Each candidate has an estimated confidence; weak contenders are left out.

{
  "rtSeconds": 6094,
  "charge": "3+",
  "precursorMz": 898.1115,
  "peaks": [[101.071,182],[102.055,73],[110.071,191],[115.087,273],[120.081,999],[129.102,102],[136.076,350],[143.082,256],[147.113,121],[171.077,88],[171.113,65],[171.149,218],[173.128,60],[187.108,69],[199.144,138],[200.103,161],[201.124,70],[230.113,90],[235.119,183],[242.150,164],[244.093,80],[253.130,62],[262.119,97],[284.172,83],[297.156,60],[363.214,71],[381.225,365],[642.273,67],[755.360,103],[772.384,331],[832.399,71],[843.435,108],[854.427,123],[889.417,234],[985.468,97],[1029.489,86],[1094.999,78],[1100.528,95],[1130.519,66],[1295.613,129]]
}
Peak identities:
- imm Q, 101.07
- imm E, 102.06
- y(1)-H2O, 129.10
- imm Y, 136.08
- y(1), 147.11
- b(6), 642.27
- b(7), 755.36
- b(8), 854.43
- b(9), 985.47
- y(13), 1295.61
Putative peptide: DPQTEAIVMIGEIGGSAEEEAAAYIK [toss-up]
Observed mass: 2691.313 Da

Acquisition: The protein sample was treated with trypsin for digestion. Precursor fragmentation: HCD.